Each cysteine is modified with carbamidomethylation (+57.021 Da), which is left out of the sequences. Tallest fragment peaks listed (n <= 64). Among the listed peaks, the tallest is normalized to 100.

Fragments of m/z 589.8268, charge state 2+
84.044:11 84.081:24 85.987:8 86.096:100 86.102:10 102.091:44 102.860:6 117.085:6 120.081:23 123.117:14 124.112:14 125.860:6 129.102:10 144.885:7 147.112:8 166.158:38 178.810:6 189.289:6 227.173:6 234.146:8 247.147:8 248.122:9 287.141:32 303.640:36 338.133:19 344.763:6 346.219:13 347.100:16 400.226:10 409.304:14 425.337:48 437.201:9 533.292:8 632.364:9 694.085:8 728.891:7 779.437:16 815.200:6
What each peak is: 84.04: E-H2O immonium, 84.08: K-NH3 immonium, 86.10: L/I immonium, 120.08: F immonium, 129.10: y1-H2O, 147.11: y1, 234.15: y2, 287.14: b2, 400.23: b3, 533.29: y5, 632.36: y6, 779.44: y7
Match: [Acetyl]-MLLFVEVASK [firm, 99%]
Molecular formula: C55H91N11O15S
Calculated mass: 1177.6417 Da
Matched intensity: 41%
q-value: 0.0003
Protein match: Isoform 2 of La-related protein 4 (LARP4, Q71RC2-2)
Taxon: Homo sapiens
Precursor neutral mass: 1177.639 Da

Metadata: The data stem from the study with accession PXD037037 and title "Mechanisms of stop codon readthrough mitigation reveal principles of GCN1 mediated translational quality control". Species listed for the study: Caenorhabditis elegans and Homo sapiens. The sample was digested using trypsin. Spectra from Q Exactive HF, fragmentation method HCD.